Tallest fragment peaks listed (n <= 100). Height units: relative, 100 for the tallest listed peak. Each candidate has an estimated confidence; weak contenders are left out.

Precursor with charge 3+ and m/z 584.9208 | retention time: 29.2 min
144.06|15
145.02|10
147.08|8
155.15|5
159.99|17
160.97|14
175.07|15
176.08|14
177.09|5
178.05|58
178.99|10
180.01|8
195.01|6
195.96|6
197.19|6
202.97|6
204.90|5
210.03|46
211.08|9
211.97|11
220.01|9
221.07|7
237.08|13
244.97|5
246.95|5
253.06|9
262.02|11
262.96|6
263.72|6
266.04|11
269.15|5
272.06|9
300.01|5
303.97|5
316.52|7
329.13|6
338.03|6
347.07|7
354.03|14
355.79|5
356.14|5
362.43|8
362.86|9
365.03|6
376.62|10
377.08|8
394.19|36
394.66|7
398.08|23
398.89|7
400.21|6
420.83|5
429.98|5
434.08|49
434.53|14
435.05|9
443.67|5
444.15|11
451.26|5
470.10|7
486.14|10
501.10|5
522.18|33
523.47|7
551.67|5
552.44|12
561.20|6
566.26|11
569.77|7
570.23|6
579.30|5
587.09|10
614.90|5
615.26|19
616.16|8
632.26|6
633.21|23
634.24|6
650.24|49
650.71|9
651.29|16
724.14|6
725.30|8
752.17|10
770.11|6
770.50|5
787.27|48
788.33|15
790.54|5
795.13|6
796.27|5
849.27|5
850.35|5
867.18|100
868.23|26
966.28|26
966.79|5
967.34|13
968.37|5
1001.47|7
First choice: C[Pyro-carbamidomethyl]RGEEHDVHQAFER 0.75
Neutral mass: 1751.741 Da
Annotated peaks: 175.07 is y1; 272.06 is a2; 300.01 is b2; 376.62 is b6++; 394.19 is y6++; 434.08 is b7++; 444.15 is y7++; 451.26 is y3; 486.14 is b4; 522.18 is y4; 552.44 is b9++; 569.77 is y9++; 615.26 is b5; 632.26 is y5-H2O; 633.21 is y5-NH3; 650.24 is y5; 725.30 is b12++; 752.17 is b6; 787.27 is y6; 788.33 is y6 13C; 867.18 is b7; 868.23 is b7 13C; 966.28 is b8; 1001.47 is y8

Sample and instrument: The digestion used trypsin. Peptide fragmentation: HCD. MS2 resolution: low (0.5 m/z tolerance).